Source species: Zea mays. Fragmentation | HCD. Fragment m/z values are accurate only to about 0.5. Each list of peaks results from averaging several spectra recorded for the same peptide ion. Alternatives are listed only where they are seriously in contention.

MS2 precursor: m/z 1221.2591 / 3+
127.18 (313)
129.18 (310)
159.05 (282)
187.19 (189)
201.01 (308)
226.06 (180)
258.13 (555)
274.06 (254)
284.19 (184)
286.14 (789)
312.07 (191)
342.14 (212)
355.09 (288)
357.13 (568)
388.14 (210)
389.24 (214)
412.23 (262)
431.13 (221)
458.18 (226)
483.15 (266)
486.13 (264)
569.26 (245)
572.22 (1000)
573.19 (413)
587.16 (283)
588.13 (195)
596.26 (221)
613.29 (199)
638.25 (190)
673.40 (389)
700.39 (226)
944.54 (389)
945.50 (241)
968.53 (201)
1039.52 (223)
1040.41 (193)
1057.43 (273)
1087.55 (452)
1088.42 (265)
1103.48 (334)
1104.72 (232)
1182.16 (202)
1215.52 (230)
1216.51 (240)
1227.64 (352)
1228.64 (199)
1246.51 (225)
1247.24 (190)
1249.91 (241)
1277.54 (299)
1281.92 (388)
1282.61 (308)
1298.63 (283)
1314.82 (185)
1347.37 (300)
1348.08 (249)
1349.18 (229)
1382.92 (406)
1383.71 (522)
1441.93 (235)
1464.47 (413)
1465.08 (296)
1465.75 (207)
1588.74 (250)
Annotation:
572.22  y6+
286.14  b2+
357.13  b3+
258.13  a2+
1087.55  y11+
573.19  y6+ 13C
1464.47  y27++
1382.92  y26++
673.40  y7+
944.54  y18++
1281.92  y24++
587.16  b5+
159.05  W immonium
1088.42  y11+ 13C
486.13  b4+
1588.74  y29++
1348.08  y25++
569.26  b5-H2O+
458.18  y5-NH3+ or a4+
1246.51  y23++
1182.16  y22++
968.53  b8+
Possible identities:
1) VWAETFYAMAENN[Deamidated]VM[Oxidation]FEGILLKPSMVTPGAEAK (50%)
2) VWAETFYAMAEN[Deamidated]NVM[Oxidation]FEGILLKPSMVTPGAEAK (45%)